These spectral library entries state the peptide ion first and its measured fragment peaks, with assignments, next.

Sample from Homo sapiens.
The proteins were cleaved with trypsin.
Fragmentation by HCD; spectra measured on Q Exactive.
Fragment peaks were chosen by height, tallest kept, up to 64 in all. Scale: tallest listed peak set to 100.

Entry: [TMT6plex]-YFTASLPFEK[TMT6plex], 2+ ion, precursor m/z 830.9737
#1 101.0715:5
#2 110.0719:19
#3 120.0814:18 immonium F
#4 136.0760:5 immonium Y
#5 159.0919:8
#6 167.0938:3
#7 175.1192:4
#8 175.1572:4
#9 176.1602:6
#10 188.1602:10
#11 230.1710:100 cleaved tag
#12 248.1817:18
#13 315.2602:6
#14 329.2403:4
#15 343.2554:13
#16 365.2397:12 a1
#17 376.2770:44 y1
#18 393.2348:20 b1
#19 414.2564:3
#20 442.3259:4
#21 444.2650:4
#22 473.3306:16
#23 489.3623:5
#24 505.3214:9 y2
#25 507.7857:4
#26 512.3056:4 a2
#27 513.3178:3
#28 540.3044:14 b2
#29 571.8146:5
#30 586.4214:4
#31 591.3137:3
#32 592.3148:4
#33 602.3382:4
#34 614.8893:5
#35 641.3512:13 b3
#36 652.3912:4 y3
#37 706.4257:3
#38 712.3889:14 b4
#39 749.4415:49 y4
#40 764.4120:5
#41 770.4257:5
#42 771.4266:7 a5
#43 781.4055:8 b5-H2O
#44 788.4178:8
#45 799.0097:3
#46 799.4146:27 b5
#47 809.4592:3
#48 821.9815:3
#49 842.4987:3
#50 858.4915:4
#51 862.5251:7 y5
#52 883.5118:3
#53 884.5134:6 a6
#54 894.4948:8 b6-H2O
#55 901.5061:4
#56 912.5071:10 b6
#57 949.5582:6 y6
#58 1020.5937:4 y7
#59 1056.5656:3
#60 1121.6473:4 y8
#61 1268.7231:4 y9
#62 1501.8956:5
#63 1502.8640:9
#64 1503.8347:11
Estimated probability: 0.99

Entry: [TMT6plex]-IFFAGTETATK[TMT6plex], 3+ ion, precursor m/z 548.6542
#1 101.0718:4
#2 102.0556:28 immonium E
#3 110.0719:37
#4 113.0714:7
#5 120.0813:42 immonium F
#6 133.0617:4
#7 136.0764:10
#8 140.0715:4
#9 141.0661:11 internal GT-H2O
#10 145.0980:11 internal TA-CO
#11 159.0773:6 internal GT
#12 167.0826:5
#13 173.0934:6 internal TA
#14 173.1507:4
#15 185.0928:5
#16 195.0767:8
#17 203.1041:5 internal TE-CO
#18 212.1041:8
#19 213.0878:15 internal TE-H2O
#20 230.1711:66 cleaved tag
#21 231.0995:5 internal TE
#22 238.1203:5
#23 242.1142:8
#24 248.1814:26
#25 265.6809:4 y3-H2O^2
#26 270.1103:4
#27 314.1375:4
#28 315.2604:18 a1
#29 316.2047:5 y4-H2O^2
#30 343.2553:37 b1
#31 353.1484:5
#32 354.7193:5
#33 376.2771:75 y1
#34 410.7554:4
#35 433.3026:5
#36 442.3284:4
#37 459.3191:5 y2-H2O
#38 462.3289:5 a2
#39 473.3333:6
#40 475.2760:9
#41 477.3251:100 y2
#42 487.3102:7
#43 489.2716:5
#44 490.3240:62 b2
#45 530.3553:11 y3-H2O
#46 530.7938:4
#47 579.3859:5
#48 605.3865:4
#49 609.4003:15 a3
#50 631.3997:10 y4-H2O
#51 637.3931:86 b3
#52 649.4109:32 y4
#53 662.3817:6
#54 680.4363:7 a4
#55 708.4306:47 b4
#56 742.4377:4
#57 760.4499:6 y5-H2O
#58 765.4516:49 b5
#59 778.4528:5 y5
#60 822.4824:7 prec^2
#61 838.5096:11 a6
#62 848.4903:20 b6-H2O
#63 866.5016:18 b6
#64 995.5447:7 b7
Estimated probability: 0.99

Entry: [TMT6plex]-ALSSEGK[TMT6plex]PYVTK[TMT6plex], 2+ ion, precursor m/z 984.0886
#1 109.3469:10
#2 109.3943:4
#3 109.4021:7
#4 138.0551:22
#5 168.0656:4
#6 173.1504:3
#7 188.1602:3
#8 204.0872:3
#9 230.1703:100 cleaved tag
#10 230.1919:4
#11 246.0216:3
#12 246.0829:4
#13 248.1815:10
#14 273.2137:12 a1
#15 301.2074:31 b1
#16 306.0327:3
#17 313.2448:4
#18 376.2757:26 y1
#19 386.2982:3 a2
#20 414.2912:23 b2
#21 473.3290:4 a3
#22 477.3245:27 y2
#23 501.3259:13 b3
#24 566.3478:4 b7^2
#25 576.3937:12 y3
#26 588.3558:5 b4
#27 625.9000:12 y7^2
#28 682.3960:3
#29 689.4033:3 a5
#30 696.4003:9 b9^2
#31 717.3999:19 b5
#32 732.4431:4
#33 745.9410:10 b10^2
#34 774.4372:11
#35 777.4527:4 y10^2
#36 791.4469:8
#37 831.4765:3
#38 833.9916:9 y11^2
#39 836.5082:67 y5
#40 905.5207:4
#41 906.0321:10
#42 962.0707:3
#43 974.5535:5
#44 975.0823:9 prec-H2O^2
#45 975.5737:14 prec-NH3^2
#46 976.5621:10
#47 1103.6824:18 a7
#48 1130.6740:4
#49 1131.6772:39 b7
#50 1133.6700:3
#51 1250.7791:8 y7
#52 1278.6731:3
#53 1363.7953:5 a9
#54 1391.7792:9 b9
#55 1490.8516:4 b10
#56 1553.9043:7 y10
#57 1554.8774:3
#58 1555.8511:3
#59 1591.9315:3 b11
#60 1655.9468:3
#61 1738.0105:9
#62 1809.0348:12
#63 1810.0494:32
#64 1811.0568:44
Estimated probability: 0.90

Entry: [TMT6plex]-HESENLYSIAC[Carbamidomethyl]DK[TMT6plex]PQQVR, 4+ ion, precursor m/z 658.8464
#1 102.0556:10 immonium E
#2 110.0714:8 immonium H
#3 136.0760:50 immonium Y
#4 173.1286:14 internal SI-CO
#5 175.1194:17 y1
#6 200.1399:7
#7 201.1241:6 internal SI
#8 230.1708:56 cleaved tag
#9 248.1808:8
#10 248.6396:6 b2^2
#11 283.1501:12 b3-H2O^2
#12 292.1562:20 b3^2
#13 317.2028:6
#14 333.6754:5
#15 339.2353:6 a1
#16 346.1766:6
#17 347.6714:12 b4-H2O^2
#18 356.6778:19 b4^2
#19 367.2301:28 b1
#20 376.2760:14
#21 391.1901:12
#22 399.7012:11
#23 404.6936:20 b5-H2O^2
#24 405.1881:14 b5-NH3^2
#25 413.6992:97 b5^2
#26 447.7297:15
#27 456.2424:7
#28 470.2417:30 b6^2
#29 492.8124:100 y6^2
#30 496.2722:25 b2
#31 529.2635:8
#32 550.3249:10 y7^2
#33 583.3045:14 b3
#34 627.3588:22 y5
#35 630.3416:29 y8^2
#36 637.4195:15
#37 650.4084:9
#38 665.8600:64 y9^2
#39 684.3540:8 a4
#40 704.3658:6 internal AC[Carbamidomethyl]DK[TMT6plex]
#41 712.3486:31 b4
#42 722.4038:29 y10^2
#43 765.4158:6
#44 765.9183:93 y11^2
#45 798.3931:6 a5
#46 826.3891:83 b5
#47 829.4984:6
#48 830.4925:6
#49 847.4498:54 y12^2
#50 903.9861:6 y13^2
#51 904.4857:10 y13^2+i
#52 911.4764:12 a6
#53 939.4779:24 b6
#54 984.6078:6
#55 1001.5542:8
#56 1160.6356:7
#57 1161.6569:12
#58 1162.6538:12
#59 1172.5579:6
#60 1259.6527:6
#61 1330.6978:6
#62 1374.6932:7
#63 1375.7112:8
#64 1537.7422:6
Estimated probability: 0.99